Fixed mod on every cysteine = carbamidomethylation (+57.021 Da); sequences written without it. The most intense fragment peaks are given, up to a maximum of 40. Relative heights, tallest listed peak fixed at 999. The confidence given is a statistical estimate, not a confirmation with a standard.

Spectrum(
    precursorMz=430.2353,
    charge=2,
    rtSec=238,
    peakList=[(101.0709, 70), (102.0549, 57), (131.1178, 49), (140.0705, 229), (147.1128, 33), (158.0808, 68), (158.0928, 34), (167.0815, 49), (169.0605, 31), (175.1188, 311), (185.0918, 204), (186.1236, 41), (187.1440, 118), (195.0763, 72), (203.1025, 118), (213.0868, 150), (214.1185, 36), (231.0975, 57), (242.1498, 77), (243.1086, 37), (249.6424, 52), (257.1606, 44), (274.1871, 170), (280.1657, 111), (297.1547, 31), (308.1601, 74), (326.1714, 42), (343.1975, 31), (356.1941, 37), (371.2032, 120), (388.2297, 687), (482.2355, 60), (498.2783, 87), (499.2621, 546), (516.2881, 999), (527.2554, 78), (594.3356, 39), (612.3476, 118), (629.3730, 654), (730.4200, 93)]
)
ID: ETLQNVR
Estimated confidence: 99%
Other candidates: none close
PTMs: none; Elemental formula: C35H62N12O13; Calculated monoisotopic mass: 858.4559 Da; Error: +0.1 ppm; Share of listed intensity explained: 78%; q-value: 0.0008; Precursor neutral mass: 858.456 Da
Fragment ions: 516.2881 -> y(4)+, 388.2297 -> y(3)+, 629.3730 -> y(5)+, 499.2621 -> y(4)-NH3+, 175.1188 -> y(1)+, 274.1871 -> y(2)+, 213.0868 -> b(2)-H2O+, 371.2032 -> y(3)-NH3+, 203.1025 -> a(2)+, 612.3476 -> y(5)-NH3+, 730.4200 -> y(6)+, 498.2783 -> y(4)-H2O+, 242.1498 -> LQ internal, 101.0709 -> imm. Q, 231.0975 -> b(2)+, 102.0549 -> a(1)+, 257.1606 -> y(2)-NH3+, 326.1714 -> b(3)-H2O+, 186.1236 -> NV-CO internal, 243.1086 -> QN internal, 356.1941 -> LQN internal, 214.1185 -> NV internal, 158.0928 -> y(1)-NH3+, 343.1975 -> TLQ internal

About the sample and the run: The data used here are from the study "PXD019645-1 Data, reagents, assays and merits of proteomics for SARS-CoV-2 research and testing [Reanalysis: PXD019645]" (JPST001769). Protease for the digest: trypsin. The data come from Orbitrap Fusion Lumos.